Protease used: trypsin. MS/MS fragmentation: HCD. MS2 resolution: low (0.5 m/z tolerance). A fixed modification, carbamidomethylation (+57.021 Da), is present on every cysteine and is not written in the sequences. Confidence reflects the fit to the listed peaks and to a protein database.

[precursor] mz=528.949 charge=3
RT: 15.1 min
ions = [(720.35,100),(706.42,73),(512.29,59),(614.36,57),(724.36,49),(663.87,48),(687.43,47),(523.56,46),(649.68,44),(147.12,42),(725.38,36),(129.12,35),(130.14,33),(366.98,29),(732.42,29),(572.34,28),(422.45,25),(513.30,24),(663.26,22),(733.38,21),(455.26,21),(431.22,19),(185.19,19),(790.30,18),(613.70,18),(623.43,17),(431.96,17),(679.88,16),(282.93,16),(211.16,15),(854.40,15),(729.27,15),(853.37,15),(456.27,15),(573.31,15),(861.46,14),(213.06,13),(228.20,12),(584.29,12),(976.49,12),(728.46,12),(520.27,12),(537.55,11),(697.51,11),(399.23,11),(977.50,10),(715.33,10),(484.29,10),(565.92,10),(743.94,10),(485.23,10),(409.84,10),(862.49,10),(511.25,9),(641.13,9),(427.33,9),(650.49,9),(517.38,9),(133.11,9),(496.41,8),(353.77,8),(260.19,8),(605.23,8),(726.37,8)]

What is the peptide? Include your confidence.
ARINGPDECGRVIK
Reliability: secure

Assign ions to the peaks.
[(147.12, "y1"), (260.19, "y2"), (572.34, "y5"), (732.42, "y6"), (861.46, "y7"), (431.22, "y7(2+)"), (976.49, "y8"), (537.55, "y9(2+)"), (565.92, "y10(2+)"), (455.26, "b4"), (512.29, "b5"), (724.36, "b7"), (853.37, "b8"), (427.33, "b8(2+)"), (663.26, "b12(2+)"), (720.35, "b13(2+)"), (129.12, "y1-H2O"), (715.33, "y6-NH3"), (211.16, "b2-NH3"), (353.77, "b7-H2O(2+)"), (484.29, "a5"), (228.20, "b2 or b4(2+)"), (613.70, "b11(2+) or y11-H2O(2+)"), (513.30, "b5+i"), (862.49, "y7+i")]

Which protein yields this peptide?
Major seminal plasma glycoprotein PSP-II (P35496), residues 22 to 35; it is shared, with other genes numbering 2.

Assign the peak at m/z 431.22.
The ion observed at m/z 431.22 is y7(2+). It represents the last 7 residues (ECGRVIK), charge 2+.

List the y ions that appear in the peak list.
y1, y2, y5, y6, y7, y8, y9 and y10.